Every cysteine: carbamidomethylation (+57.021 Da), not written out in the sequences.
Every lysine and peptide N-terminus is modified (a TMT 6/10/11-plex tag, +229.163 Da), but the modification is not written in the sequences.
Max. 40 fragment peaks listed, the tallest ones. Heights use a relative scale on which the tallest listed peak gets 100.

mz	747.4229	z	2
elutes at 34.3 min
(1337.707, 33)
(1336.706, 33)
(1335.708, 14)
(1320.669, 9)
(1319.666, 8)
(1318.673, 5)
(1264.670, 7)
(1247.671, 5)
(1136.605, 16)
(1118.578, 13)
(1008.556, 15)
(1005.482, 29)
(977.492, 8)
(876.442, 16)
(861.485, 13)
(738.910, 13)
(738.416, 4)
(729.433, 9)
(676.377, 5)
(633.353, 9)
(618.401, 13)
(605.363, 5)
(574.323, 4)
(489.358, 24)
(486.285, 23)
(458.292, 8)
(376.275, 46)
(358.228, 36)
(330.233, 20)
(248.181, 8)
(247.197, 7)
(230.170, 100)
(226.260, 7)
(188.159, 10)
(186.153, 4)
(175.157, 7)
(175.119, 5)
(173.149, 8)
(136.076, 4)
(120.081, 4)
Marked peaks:
y(1) +K	376.275
y(2) +I	489.358
y(3) +E	618.401
y(5) +DQ	861.485
y(6) +F	1008.556
y(7) +Q	1136.605
b(1) +Q	358.228
b(2) +Q	486.285
b(3) +F	633.353
b(5) +DQ	876.442
b(6) +E	1005.482
y(4)-NH3	729.433
a(1)	330.233
a(2)	458.292
a(3)	605.363
a(6)	977.492
parent-H2O 2+	738.416
parent-NH3 2+	738.910
imm F	120.081
intact tag	230.170
First choice: QQFDQEIK - confident
Mods: only the fixed ones; Chemical formula: C61[13C]8H110N14[15N]2O20; Calculated monoisotopic mass: 1492.8291 Da; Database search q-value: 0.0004; Protein: Interleukin-1 receptor-associated kinase 4 (IRAK4, Q9NWZ3); Location: 228-235; Measured neutral mass: 1492.831 Da; Residues whose order the peaks leave open: D4-Q5

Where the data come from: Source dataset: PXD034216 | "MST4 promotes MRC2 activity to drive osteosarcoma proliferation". The sample comes from Homo sapiens. Recorded for this sample: strain: SaOS-2; material: osteosarcoma cells; tmt mix: MST4 overexpression and empty vector control, three replicates each. Proteolysis: trypsin. Instrument: Orbitrap Fusion, HCD.